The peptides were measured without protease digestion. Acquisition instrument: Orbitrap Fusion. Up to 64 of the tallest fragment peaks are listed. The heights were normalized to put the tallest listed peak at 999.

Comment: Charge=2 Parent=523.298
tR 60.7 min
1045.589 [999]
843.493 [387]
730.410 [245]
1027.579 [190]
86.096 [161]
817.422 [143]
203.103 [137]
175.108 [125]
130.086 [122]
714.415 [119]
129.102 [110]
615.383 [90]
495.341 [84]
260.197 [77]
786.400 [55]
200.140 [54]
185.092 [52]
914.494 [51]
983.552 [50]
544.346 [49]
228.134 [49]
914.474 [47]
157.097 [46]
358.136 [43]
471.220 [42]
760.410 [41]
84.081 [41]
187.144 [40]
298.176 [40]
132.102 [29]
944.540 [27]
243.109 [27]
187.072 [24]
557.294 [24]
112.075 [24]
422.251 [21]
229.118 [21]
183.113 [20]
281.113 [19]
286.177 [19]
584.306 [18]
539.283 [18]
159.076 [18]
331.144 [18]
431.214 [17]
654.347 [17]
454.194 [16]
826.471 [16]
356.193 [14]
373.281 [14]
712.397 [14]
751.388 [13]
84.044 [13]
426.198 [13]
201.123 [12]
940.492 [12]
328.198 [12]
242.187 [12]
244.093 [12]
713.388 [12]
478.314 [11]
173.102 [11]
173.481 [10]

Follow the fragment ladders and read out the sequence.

In neutral form, the 2+ precursor at m/z 523.298 has a mass of 1044.581 Da.

y-ion ladder, read starting at the C-terminus, from H2O plus a proton (19.018):
y1 132.102: +113.084 = L/I
y2 260.197: +128.095 = K
y3 373.281: +113.084 = L/I
y5 544.346: +171.065 = a gap that fits G + N (order open)
y6 615.383: +71.037 = A
y7 730.410: +115.027 = D
y8 843.493: +113.083 = L/I
y9 944.540: +101.047 = T
Spacing between the final y ion and MH+: 101.05 = T

b ladder (N-terminus first), start = proton (1.007):
b2 203.103: +202.096 = a gap that fits A + M, or C + V, or T + T (order open)
b4 431.214: +228.111 = a gap that fits D + L/I, or E + V, or M + P (order open)
b? 786.400: +355.186 = an unread stretch
b? 914.494: +128.094 = K
Whole peptide (MH+, less water) minus the last b ion: 113.08 = L/I

The steps fix TTLDA[171.065 Da]LKL, where a mass stands for residues that they leave open. Each L may be isoleucine.

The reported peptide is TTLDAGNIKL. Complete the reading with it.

The gap of 171.065 is GN, calculated 171.064.
The whole peptide comes to 1044.582 Da, against 1044.581 measured.

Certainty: 99%
Fragment matches: y1 at 132.102, y2 at 260.197, y3 at 373.281, y5 at 544.346, y6 at 615.383, y7 at 730.410, y8 at 843.493, y8++ at 422.251, y9 at 944.540, b2 at 203.103, b4 at 431.214, b8 at 786.400, b9 at 914.494, y2-H2O at 242.187, y7-H2O at 712.397, y7-NH3 at 713.388, y8-NH3 at 826.471, b2-H2O at 185.092, b3-H2O at 298.176, a2 at 175.108, precursor at 1045.589, internal AGN at 243.109, internal DAG at 244.093, internal AGNI at 356.193, internal DAGN at 358.136, Imm-K-NH3 at 84.081, Imm-L/I at 86.096